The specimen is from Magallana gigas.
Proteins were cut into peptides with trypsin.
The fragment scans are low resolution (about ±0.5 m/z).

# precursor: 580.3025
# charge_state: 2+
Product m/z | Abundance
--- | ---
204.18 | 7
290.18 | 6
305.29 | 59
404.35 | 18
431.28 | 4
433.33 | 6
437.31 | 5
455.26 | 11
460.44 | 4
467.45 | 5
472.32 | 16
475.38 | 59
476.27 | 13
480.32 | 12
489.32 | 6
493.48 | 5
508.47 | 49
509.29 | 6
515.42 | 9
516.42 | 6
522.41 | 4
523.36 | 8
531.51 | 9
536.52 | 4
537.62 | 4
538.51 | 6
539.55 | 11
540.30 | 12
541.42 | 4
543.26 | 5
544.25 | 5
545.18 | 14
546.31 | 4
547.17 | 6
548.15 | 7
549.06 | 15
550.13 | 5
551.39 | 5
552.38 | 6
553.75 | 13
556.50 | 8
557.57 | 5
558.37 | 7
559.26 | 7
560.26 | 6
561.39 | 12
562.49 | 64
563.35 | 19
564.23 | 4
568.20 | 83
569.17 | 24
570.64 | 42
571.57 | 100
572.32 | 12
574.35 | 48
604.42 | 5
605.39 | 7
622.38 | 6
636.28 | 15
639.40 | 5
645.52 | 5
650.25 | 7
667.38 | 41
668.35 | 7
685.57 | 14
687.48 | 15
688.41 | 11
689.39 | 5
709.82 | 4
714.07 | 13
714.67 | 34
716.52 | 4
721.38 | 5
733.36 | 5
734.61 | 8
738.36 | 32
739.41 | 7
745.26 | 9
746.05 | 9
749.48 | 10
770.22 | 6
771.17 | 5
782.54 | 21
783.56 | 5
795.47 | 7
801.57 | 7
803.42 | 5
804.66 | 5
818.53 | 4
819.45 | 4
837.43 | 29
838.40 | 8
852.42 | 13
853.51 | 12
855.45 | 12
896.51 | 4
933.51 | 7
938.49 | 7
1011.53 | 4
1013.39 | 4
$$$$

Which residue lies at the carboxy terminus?
Residue: lysine (K).

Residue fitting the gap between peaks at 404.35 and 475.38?
They sit 71.03 apart, and that matches alanine (A) (residue mass 71.04).

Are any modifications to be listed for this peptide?
No modifications to list.

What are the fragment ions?
y2 +GK = 204.18; y3 +T = 305.29; y4 +V = 404.35; y5 +A = 475.38; y6 +V = 574.35; y7 +I = 687.48; y8 +N = 801.57; b9 = 855.45; b5-H2O = 455.26; b7-H2O = 667.38; b8-H2O = 738.36; b9-H2O = 837.43; b10-H2O = 938.49; a6 = 558.37; precursor-H2O++ = 571.57; y5 M+1 = 476.27

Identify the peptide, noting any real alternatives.
EGGDNIVAVTGK
Probability correct: 0.99

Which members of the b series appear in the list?
b9.

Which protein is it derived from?
von Willebrand factor A domain-containing protein 8 (CGI_10002439, K1Q0K2), residues 1470 to 1481 (shared; other genes: 1).

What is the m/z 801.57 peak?
Identity of m/z 801.57: y8 - the last 8 residues (NIVAVTGK), charge 1+.

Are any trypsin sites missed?
Count: 0.